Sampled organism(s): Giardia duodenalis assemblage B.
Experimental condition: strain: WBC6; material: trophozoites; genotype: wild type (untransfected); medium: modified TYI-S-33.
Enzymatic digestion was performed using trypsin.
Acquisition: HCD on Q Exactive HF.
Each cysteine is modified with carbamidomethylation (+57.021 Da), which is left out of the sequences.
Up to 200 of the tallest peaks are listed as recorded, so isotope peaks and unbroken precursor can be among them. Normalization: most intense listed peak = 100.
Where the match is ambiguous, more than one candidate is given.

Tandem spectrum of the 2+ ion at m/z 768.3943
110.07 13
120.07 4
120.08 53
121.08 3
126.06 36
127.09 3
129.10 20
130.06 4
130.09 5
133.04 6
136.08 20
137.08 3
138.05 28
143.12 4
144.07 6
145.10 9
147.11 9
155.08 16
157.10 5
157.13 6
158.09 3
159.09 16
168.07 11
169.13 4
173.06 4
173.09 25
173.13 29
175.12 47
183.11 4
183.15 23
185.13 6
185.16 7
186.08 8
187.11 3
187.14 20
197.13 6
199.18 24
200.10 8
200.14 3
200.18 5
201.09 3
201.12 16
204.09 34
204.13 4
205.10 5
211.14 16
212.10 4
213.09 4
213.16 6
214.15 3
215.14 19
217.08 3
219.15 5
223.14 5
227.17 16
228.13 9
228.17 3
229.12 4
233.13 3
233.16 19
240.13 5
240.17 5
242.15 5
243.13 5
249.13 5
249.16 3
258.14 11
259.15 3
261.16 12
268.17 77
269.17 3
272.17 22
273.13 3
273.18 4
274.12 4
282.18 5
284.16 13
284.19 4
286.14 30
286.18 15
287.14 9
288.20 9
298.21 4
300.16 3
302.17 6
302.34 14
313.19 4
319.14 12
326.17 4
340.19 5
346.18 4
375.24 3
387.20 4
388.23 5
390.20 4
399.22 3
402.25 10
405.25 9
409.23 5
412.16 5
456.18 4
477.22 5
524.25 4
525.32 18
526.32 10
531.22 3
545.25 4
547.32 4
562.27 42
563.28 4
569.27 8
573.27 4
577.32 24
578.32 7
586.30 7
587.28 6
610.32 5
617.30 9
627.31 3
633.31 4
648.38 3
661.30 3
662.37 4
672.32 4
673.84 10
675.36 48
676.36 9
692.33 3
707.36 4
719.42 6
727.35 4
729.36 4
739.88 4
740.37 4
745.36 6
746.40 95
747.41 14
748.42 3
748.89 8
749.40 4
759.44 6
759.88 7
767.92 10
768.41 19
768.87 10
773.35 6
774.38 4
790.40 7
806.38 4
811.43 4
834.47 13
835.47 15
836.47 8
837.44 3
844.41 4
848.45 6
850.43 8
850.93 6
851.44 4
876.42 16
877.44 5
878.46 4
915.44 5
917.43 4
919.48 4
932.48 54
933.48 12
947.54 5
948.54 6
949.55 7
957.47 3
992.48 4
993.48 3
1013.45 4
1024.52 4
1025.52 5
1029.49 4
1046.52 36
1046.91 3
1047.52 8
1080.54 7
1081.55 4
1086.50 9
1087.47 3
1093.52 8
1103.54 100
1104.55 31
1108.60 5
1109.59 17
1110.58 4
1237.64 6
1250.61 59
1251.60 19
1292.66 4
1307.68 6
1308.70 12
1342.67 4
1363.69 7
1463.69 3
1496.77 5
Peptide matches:
1. ATLFGNWALCNLR (confidence 99%)
PTMs: only the fixed ones
Formula: C69H106N20O18S
Monoisotopic mass: 1534.7715 Da
Explained intensity: 46%
Bonds covered: 11 of 12
From protein: peptidylprolyl isomerase (QR46_4309, A0A132NNP9)
Protein positions: 220-232
Neutral mass: 1534.774 Da
Stretches of unproven order: A1-T2
Fragment assignments: imm F 120.08 | imm F M+1 121.08 | imm C(cam) 133.04 | a2 145.10 | b2-H2O 155.08 | internal-AL-CO 157.13 | y1-NH3 158.09 | imm W 159.09 | b2 173.09 | y1 175.12 | internal-AL 185.13 | internal-TL-CO 187.14 | internal-TL-H2O 197.13 | internal-NL-CO 200.14 | internal-FG 205.10 | internal-TL 215.14 | internal-NL 228.13 | internal-LF-CO 233.16 | internal-LF 261.16 | b3-H2O 268.17 | b3-H2O M+1 269.17 | internal-LC 274.12 | b3 286.18 | y2 288.20 | internal-FGN 319.14 | y3 402.25 | y4-NH3 545.25 | y4 562.27 | y4 M+1 563.28 | b6-H2O 586.30 | b6-NH3 587.28 | y10-NH3++ 617.30 | y11-NH3++ 673.84 | y5 675.36 | y5 M+1 676.36 | y6-NH3 729.36 | y6 746.40 | precursor-NH3++ 759.88 | y7-NH3 915.44 | y7 932.48 | y7 M+1 933.48 | y8-NH3 1029.49 | y8 1046.52 | y8 M+1 1047.52 | y9 1103.54 | y9 M+1 1104.55 | y10 1250.61 | y11 1363.69